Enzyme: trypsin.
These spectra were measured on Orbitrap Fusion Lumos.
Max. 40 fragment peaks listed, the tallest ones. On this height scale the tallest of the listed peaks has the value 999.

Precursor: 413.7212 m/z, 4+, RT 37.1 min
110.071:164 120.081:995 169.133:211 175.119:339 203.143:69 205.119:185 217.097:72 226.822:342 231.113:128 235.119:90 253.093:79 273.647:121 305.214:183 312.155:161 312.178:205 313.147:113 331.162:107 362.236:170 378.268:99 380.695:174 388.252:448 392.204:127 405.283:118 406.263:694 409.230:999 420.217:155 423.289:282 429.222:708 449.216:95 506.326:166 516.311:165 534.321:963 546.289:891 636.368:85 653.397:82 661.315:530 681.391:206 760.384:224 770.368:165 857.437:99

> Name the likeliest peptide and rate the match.
[+304.2071]-TQFNPVDHPHR (99%)

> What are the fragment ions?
[(110.071, "H immonium"), (120.081, "F immonium"), (175.119, "y1"), (205.119, "y3 2+"), (235.119, "int. HP"), (253.093, "int. DH"), (273.647, "y4 2+"), (305.214, "tag ion"), (312.155, "int. PVD"), (312.178, "y2"), (331.162, "y5 2+"), (378.268, "a1"), (380.695, "y6 2+"), (392.204, "y3-NH3"), (406.263, "b1"), (409.230, "y3"), (420.217, "y7-H2O 2+"), (429.222, "y7 2+"), (449.216, "int. PVDH"), (506.326, "a2"), (516.311, "b2-H2O"), (534.321, "b2"), (546.289, "y4"), (653.397, "a3"), (661.315, "y5"), (681.391, "b3"), (760.384, "y6"), (857.437, "y7")]

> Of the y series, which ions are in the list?
y1, y2, y3, y4, y5, y6 and y7.

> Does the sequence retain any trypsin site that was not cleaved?
None were missed.